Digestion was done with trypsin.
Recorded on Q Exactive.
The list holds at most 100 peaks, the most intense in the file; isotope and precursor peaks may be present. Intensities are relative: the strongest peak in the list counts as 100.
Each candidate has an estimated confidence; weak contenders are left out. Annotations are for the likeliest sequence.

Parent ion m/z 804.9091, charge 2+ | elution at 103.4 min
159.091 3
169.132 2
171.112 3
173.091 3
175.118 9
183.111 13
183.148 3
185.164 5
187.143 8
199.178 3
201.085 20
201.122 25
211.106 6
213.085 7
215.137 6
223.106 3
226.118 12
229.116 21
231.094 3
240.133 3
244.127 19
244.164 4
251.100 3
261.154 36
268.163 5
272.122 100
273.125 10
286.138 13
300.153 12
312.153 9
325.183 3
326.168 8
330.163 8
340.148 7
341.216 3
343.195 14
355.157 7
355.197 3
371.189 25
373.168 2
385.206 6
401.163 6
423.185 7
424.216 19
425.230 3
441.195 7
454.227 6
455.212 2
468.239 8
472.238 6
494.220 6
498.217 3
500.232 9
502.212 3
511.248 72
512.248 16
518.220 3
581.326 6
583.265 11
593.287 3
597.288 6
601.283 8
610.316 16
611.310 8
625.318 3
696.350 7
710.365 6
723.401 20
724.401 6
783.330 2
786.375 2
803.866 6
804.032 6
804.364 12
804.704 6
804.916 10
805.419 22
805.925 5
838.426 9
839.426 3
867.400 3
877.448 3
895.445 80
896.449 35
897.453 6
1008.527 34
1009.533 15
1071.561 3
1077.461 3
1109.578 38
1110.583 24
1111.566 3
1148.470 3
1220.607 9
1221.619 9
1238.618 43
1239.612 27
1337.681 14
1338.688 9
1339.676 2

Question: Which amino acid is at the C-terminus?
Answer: The residue is lysine (K).

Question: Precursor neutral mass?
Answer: Computed: 1607.804 Da. Method: (m/z − 1.00728) × 2.

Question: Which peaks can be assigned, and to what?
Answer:
171.112  internal-LG
173.091  internal-AE-CO
187.143  internal-TL-CO
201.085  internal-AE
201.122  internal-EV-CO
211.106  internal-EV-H2O
213.085  internal-ET-H2O
215.137  internal-TL
223.106  internal-SY-CO
229.116  internal-EV
231.094  internal-ET
244.127  a3+
251.100  internal-SY
261.154  y2+
272.122  b3+
273.125  b3+ M+1
286.138  internal-LGD
300.153  internal-AEV
312.153  internal-VET-H2O
330.163  internal-VET
343.195  a4+
371.189  b4+
385.206  internal-GDLV
424.216  y3+
472.238  a5+
494.220  y4-NH3+
500.232  b5+
511.248  y4+
512.248  y4+ M+1
583.265  b6-H2O+
593.287  y5-NH3+
601.283  b6+
610.316  y5+
696.350  b7-H2O+
723.401  y6+
724.401  y6+ M+1
838.426  y7+
839.426  y7+ M+1
895.445  y8+
896.449  y8+ M+1
897.453  y8+ M+2
1008.527  y9+
1009.533  y9+ M+1
1109.578  y10+
1110.583  y10+ M+1
1220.607  y11-H2O+
1221.619  y11-H2O+ M+1
1238.618  y11+
1239.612  y11+ M+1
1337.681  y12+
1338.688  y12+ M+1

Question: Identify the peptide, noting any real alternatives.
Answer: AAEVETLGDLVSYNK
Chance of being right: 99%

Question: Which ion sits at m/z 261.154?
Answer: The peak at m/z 261.154 belongs to y2+, i.e. the last 2 residues (NK), charge 1+.